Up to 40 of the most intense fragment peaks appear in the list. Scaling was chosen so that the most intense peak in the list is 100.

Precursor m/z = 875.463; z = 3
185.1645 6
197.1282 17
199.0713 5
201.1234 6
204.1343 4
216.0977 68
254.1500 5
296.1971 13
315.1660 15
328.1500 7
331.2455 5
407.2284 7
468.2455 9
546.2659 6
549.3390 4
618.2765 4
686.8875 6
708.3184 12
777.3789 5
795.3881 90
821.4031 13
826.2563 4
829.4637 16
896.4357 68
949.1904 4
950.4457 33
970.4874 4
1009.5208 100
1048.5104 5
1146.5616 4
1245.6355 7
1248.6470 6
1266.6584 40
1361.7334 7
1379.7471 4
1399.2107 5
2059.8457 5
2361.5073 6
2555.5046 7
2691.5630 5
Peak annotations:
197.13 → PV internal
199.07 → b2-NH3
201.12 → VT internal
204.13 → y2
216.10 → b2
296.20 → PVV internal
315.17 → b3
328.15 → PTE internal
468.25 → y4
708.32 → b6
777.38 → y7-H2O
795.39 → y7
821.40 → b7
829.46 → y16-NH3^2+
896.44 → y8
950.45 → b8
1009.52 → y9
1146.56 → b10
1245.64 → b11
1248.65 → y12-H2O
1266.66 → y12
1361.73 → y13-H2O
1379.75 → y13
Shortlist:
- SQVTEYLEPVVLGTVITPTEYTGK [0.99]
Elemental formula: C119H190N26O40; Theoretical neutral mass: 2623.3633 Da; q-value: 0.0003; Protein's organism: Mus musculus; Order not fixed by the main ion series: S1-Q2, T4-Y6, P9-V10, G13-V15, P18-E20, Y21-T22, G23-K24

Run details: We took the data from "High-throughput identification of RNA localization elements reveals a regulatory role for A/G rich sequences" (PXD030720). The sample derives from Mus musculus. Recorded for this sample: material: RNA pull-down eluate from differentiated neuronal cell lysate; extract: desthiobiotinylated RNA affinity purification. enzyme=trypsin. Note that the instrument was Q Exactive HF. Charge deconvolution was applied to those fragments whose charge was readable.